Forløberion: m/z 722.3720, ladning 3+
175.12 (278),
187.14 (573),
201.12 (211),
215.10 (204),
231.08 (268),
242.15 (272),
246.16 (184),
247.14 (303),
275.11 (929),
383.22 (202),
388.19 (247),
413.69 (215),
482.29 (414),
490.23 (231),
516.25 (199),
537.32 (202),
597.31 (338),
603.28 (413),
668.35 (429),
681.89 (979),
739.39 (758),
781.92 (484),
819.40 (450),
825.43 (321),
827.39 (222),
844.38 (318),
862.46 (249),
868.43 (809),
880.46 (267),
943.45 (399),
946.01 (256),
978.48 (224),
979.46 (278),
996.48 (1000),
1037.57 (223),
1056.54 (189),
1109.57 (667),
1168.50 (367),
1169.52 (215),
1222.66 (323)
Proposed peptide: [Acetyl]-TMIQSPSGVILQEAADVHAR
Probability: 0.99
Other candidates: none
Calculated mass: 2164.0947 Da | Intensity explained: 70% | Backbone bonds with an ion: 16 of 19 | Source protein: Desmoplakin (DSP, P15924) | Position in protein: 983-1002 | Order not fixed by the main ion series: T1-M2, P6-G8
Ion assignments:
175.12 (278) (y1),
187.14 (573) (?),
201.12 (211) (?),
215.10 (204) (int. DV),
231.08 (268) (?),
242.15 (272) (int. IQ),
246.16 (184) (y2),
247.14 (303) (?),
275.11 (929) (b2),
383.22 (202) (y3),
388.19 (247) (b3),
413.69 (215) (?),
482.29 (414) (y4),
490.23 (231) (y9-NH3 2+),
516.25 (199) (b4),
537.32 (202) (?),
597.31 (338) (y5),
603.28 (413) (b5),
668.35 (429) (y6),
681.89 (979) (?),
739.39 (758) (y7),
781.92 (484) (y15 2+),
819.40 (450) (?),
825.43 (321) (y16 2+),
827.39 (222) (?),
844.38 (318) (b8),
862.46 (249) (?),
868.43 (809) (y8),
880.46 (267) (y17-H2O 2+),
943.45 (399) (b9),
946.01 (256) (y18 2+),
978.48 (224) (y9-H2O),
979.46 (278) (y9-NH3),
996.48 (1000) (y9),
1037.57 (223) (?),
1056.54 (189) (b10),
1109.57 (667) (y10),
1168.50 (367) (?),
1169.52 (215) (?),
1222.66 (323) (y11)

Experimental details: Sample organism: Homo sapiens. Experimental condition: strain: A549; material: cells; treatment: TNF-alpha; extract: FLAG-TNF receptor complex pull-down, in-gel digestion; method: SILAC labelling; fraction: 7. Protease used: trypsin. Fragmented using HCD.